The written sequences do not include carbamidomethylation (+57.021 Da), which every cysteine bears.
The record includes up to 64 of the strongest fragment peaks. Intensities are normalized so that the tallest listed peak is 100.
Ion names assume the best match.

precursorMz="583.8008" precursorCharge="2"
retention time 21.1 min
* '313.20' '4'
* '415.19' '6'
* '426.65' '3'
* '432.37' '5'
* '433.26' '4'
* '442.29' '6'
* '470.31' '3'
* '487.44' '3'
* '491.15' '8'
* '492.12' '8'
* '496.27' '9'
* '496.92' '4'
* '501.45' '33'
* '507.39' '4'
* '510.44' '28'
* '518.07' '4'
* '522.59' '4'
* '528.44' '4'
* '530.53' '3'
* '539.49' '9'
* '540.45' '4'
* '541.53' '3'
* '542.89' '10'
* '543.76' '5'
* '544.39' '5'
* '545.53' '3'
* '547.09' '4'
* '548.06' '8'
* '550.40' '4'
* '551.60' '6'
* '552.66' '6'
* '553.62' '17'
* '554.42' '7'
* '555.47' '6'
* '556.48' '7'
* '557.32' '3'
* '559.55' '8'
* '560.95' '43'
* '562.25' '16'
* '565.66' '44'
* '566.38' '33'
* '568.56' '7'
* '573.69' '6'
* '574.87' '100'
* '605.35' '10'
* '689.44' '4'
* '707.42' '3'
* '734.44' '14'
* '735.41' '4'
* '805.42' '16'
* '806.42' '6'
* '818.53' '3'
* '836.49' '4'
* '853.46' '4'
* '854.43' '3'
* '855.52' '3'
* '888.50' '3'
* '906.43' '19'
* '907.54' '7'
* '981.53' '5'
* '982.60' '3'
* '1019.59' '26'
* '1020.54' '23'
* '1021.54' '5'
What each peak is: 433.26 (y4), 562.25 (y5 +E), 492.12 (y8²⁺ +KEY), 313.20 (b3 +LAK), 442.29 (b4 +E), 605.35 (b5 +Y), 734.44 (b6 +E), 805.42 (b7 +A), 906.43 (b8 +T), 1019.59 (b9 +L), 510.44 (b9²⁺), 415.19 (y4-H2O), 707.42 (y6-H2O), 888.50 (b8-H2O), 501.45 (b9-H2O²⁺), 574.87 (prec-H2O²⁺), 735.41 (b6+i), 806.42 (b7+i), 907.54 (b8+i)
Best candidate: LAKEYEATLE [almost certain, 99%]
Modifications: none
Chemical formula: C52H83N11O19
Monoisotopic mass: 1165.5867 Da
Mass error: +0.3 ppm
Backbone bonds with an ion: 8 of 9
Protein match: Albumin (ALB, P02769)
Residues: 372-381
Protein's organism: Bos taurus
Precursor neutral mass: 1165.587 Da
Cleavage: one end was not made by the enzyme
Residues the ladder does not order: L1-A2

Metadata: The sample derives from Staphylococcus aureus. Sample conditions: genotype: wild type; treatment: albumin bait; extract: albumin pull-down. The proteins had been digested by trypsin. Instrument used: LTQ Orbitrap Elite. Fragmentation used: CID. Low-resolution MS/MS; allow 0.5 m/z on fragment masses.